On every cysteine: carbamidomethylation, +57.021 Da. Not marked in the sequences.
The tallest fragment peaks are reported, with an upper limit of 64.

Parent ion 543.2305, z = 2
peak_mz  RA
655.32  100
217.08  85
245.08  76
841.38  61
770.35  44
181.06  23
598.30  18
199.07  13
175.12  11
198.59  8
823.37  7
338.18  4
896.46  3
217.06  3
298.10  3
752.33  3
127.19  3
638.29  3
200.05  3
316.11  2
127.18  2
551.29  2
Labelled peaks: 175.12 y1 +R, 338.18 y2 +Y, 598.30 y4 +PY, 655.32 y5 +G, 770.35 y6 +D, 841.38 y7 +A, 245.08 b2 +DE, 316.11 b3 +A, 638.29 y5-NH3, 752.33 y6-H2O, 823.37 y7-H2O, 298.10 b3-H2O, 217.08 a2
Sequence: DEADGPYYR
Est. probability: 99%
Modified residues: none
Theoretical neutral mass: 1084.4462 Da
Precursor mass error: +0.3 ppm
Cleavages seen: 6 of 8
Order not shown by the fragments: D1-E2, P6-Y7

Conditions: The digestion used trypsin. Acquired with HCD fragmentation.